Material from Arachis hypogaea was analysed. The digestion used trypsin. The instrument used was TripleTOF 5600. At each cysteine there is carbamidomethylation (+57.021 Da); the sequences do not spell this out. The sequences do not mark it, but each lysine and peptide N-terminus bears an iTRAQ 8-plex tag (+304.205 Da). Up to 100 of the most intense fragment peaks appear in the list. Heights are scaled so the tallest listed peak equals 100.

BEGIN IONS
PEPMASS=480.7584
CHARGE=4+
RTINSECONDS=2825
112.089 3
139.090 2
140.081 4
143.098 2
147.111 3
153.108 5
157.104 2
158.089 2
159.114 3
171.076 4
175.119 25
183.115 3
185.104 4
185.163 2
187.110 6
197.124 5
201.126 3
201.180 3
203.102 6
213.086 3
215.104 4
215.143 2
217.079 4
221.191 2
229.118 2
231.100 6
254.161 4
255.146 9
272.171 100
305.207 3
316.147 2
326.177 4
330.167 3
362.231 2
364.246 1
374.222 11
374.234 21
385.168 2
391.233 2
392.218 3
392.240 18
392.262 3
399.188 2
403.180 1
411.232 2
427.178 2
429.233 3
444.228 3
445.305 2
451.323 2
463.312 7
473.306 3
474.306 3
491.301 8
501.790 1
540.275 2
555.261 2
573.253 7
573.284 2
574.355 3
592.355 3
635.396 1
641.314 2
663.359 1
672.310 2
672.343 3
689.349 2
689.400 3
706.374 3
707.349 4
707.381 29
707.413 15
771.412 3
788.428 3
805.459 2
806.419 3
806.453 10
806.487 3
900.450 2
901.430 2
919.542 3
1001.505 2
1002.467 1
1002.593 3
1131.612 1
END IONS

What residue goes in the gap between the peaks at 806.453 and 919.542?
The step is 113.089; leucine or isoleucine (L/I) has residue mass 113.084 and matches it.

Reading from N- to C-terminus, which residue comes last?
Arginine, written R.

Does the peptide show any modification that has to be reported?
No.

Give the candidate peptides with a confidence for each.
SVTDVITEVVEGDPR, probability 0.99

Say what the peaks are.
  112.09 immonium R-NH3
  158.09 y1-NH3
  175.12 y1
  183.12 internal VT-H2O
  185.10 y3-H2O^2
  187.11 internal DV-CO
  197.12 internal IT-H2O
  201.13 internal VT
  203.10 internal TE-CO
  213.09 internal DP
  215.10 internal DV
  215.14 internal IT
  217.08 internal TD
  229.12 internal EV
  231.10 internal TE
  254.16 y2-H2O
  255.15 y2-NH3
  272.17 y2
  305.21 tag ion
  316.15 internal VTD
  330.17 internal TEV
  364.25 a1
  392.24 b1
  427.18 y4-NH3
  429.23 internal TDVI
  444.23 y4
  463.31 a2
  473.31 b2-H2O
  491.30 b2
  555.26 y5-H2O
  573.25 y5
  574.36 b3-H2O
  592.36 b3
  672.34 y6
  689.40 b4-H2O
  706.37 y13-H2O^2
  707.38 b4
  771.41 y7
  788.43 b5-H2O
  806.45 b5
  900.45 y8
  919.54 b6
  1001.51 y9
  1002.59 b7-H2O
  1131.61 b8-H2O

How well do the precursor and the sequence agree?
-5.7 ppm, based on a calculated m/z of 480.7611.

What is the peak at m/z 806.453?
m/z 806.453 is assigned as b5, that is, the first 5 residues (SVTDV), charge 1+.

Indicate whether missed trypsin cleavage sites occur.
None.

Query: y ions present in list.
y1, y2, y4, y5, y6, y7, y8 and y9.